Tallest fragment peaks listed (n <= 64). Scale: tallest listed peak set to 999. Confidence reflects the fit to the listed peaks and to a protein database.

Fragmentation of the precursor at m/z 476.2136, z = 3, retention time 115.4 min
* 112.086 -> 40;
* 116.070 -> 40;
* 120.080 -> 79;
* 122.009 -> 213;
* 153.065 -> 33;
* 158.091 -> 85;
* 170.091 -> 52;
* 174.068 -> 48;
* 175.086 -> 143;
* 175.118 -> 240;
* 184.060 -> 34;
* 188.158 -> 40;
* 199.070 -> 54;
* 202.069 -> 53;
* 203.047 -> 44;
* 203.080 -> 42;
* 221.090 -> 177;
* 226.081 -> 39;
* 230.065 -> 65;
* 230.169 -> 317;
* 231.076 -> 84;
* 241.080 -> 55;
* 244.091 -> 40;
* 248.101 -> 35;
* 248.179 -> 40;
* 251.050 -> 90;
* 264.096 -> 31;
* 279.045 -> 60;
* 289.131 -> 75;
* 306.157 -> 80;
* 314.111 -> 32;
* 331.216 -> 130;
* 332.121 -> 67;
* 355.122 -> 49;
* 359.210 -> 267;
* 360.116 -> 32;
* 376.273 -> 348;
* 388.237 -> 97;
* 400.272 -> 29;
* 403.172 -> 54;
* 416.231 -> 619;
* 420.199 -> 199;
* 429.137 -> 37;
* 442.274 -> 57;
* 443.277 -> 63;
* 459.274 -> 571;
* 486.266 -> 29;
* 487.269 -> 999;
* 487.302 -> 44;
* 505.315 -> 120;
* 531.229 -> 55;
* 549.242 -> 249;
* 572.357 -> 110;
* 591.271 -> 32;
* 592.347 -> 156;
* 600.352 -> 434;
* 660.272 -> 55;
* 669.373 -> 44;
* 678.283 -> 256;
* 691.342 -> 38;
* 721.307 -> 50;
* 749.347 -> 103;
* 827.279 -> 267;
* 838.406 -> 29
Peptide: [+229.1629]-EGALC[+45.9877]EENMR
Reliability: very strong
Next best: none in contention
Calculated mass: 1425.6253 Da
Intensity explained: 68%
Bond coverage: 9 of 9
Observed mass: 1425.619 Da
Ion assignments:
- R-NH3 immonium, 112.086
- y1-NH3, 158.091
- y1, 175.118
- internal EN-H2O, 226.081
- whole tag, 230.169
- internal EN, 244.091
- internal C[+45.9877]E-CO, 251.050
- internal C[+45.9877]E, 279.045
- y2-NH3, 289.131
- y2, 306.157
- a1, 331.216
- b1, 359.210
- a2, 388.237
- y3-NH3, 403.172
- b2, 416.231
- y3, 420.199
- a3, 459.274
- b3, 487.269
- y4-H2O, 531.229
- y4, 549.242
- a4, 572.357
- b4, 600.352
- y5-H2O, 660.272
- y5, 678.283
- b5, 749.347
- y6, 827.279

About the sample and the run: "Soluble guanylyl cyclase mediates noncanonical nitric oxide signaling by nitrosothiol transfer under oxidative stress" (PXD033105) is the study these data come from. Species in the dataset: Mus musculus and Rattus norvegicus. Protein cleavage by trypsin. Acquisition was done on Q Exactive HF.